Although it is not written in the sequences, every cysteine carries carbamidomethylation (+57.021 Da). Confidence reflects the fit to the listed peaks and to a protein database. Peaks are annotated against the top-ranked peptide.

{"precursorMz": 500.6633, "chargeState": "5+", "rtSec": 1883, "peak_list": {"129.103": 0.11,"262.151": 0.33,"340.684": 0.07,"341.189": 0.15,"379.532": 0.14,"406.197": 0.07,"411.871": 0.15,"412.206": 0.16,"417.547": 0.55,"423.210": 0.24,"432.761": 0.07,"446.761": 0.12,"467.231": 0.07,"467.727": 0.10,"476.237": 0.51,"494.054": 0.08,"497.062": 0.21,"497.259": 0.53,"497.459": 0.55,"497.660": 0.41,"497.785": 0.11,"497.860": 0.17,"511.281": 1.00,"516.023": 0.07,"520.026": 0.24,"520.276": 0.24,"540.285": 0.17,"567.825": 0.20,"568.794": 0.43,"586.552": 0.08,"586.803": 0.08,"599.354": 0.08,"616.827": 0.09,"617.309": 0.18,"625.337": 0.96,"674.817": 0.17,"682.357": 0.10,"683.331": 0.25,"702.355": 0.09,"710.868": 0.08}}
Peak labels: 262.151 is y2, 412.206 is y6++, 476.237 is y7++, 540.285 is y8++, 568.794 is y9++, 379.532 is y9+++, 417.547 is y10+++, 683.331 is y11++, 423.210 is b3, 340.684 is b5++, 446.761 is b7++, 511.281 is b8++, 341.189 is b8+++, 567.825 is b9++, 625.337 is b10++, 682.357 is b11++, 710.868 is b12++, 467.231 is y7-H2O++, 467.727 is y7-NH3++, 617.309 is y10-NH3++, 674.817 is y11-NH3++, 616.827 is b10-NH3++, 702.355 is b12-NH3++, 497.062 is precursor-H2O^5, 497.259 is precursor-NH3^5, 497.459 is precursor-NH3^5 isotope, 497.660 is precursor-NH3^5 2nd isotope, 497.860 is precursor-NH3^5 3rd isotope
Hits:
#1 RHETRLVEIDNGKQREFESR [99%]
Intensity explained: 85%
Backbone bonds with an ion: 11 of 19
Source protein: Prelamin-A/C (LMNA, P02545)
Neutral mass: 2498.280 Da
Stretches of unproven order: R1-E3, T4-R5, L6-V7, R15-E18, S19-R20

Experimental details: The sample derives from Homo sapiens. Digestion enzyme: trypsin. Fragmentation technique: HCD.